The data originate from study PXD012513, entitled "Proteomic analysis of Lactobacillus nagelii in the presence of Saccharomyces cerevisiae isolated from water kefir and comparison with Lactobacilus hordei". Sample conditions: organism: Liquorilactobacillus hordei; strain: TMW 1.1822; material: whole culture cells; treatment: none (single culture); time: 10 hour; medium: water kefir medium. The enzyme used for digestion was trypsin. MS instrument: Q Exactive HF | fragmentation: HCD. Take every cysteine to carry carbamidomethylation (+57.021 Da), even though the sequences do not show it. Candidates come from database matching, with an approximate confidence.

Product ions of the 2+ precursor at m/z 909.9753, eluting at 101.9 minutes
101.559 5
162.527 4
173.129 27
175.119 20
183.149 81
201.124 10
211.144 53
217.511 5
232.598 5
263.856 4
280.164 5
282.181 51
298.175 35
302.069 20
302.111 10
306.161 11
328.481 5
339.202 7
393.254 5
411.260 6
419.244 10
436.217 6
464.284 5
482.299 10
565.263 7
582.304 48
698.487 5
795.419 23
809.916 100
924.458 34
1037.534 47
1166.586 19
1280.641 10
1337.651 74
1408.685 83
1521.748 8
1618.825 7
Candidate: SLPIAGNELENVYLMR
Estimated confidence: secure
Theoretical neutral mass: 1817.9346 Da
Mass error: +0.8 ppm
Backbone bonds with an ion: 13 of 15
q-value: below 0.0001
Protein's organism: Liquorilactobacillus hordei
Residues whose order the peaks leave open: S1-L2, N11-V12
What each peak is: 173.129 is a2, 175.119 is y1, 183.149 is int. LP-CO, 201.124 is b2, 211.144 is int. LP, 280.164 is b3-H2O, 282.181 is int. PIA, 298.175 is b3, 306.161 is y2, 339.202 is int. PIAG, 393.254 is b4-H2O, 411.260 is b4, 419.244 is y3, 464.284 is b5-H2O, 482.299 is b5, 582.304 is y4, 795.419 is y6, 809.916 is y14^2+, 924.458 is y7, 1037.534 is y8, 1166.586 is y9, 1280.641 is y10, 1337.651 is y11, 1408.685 is y12, 1521.748 is y13, 1618.825 is y14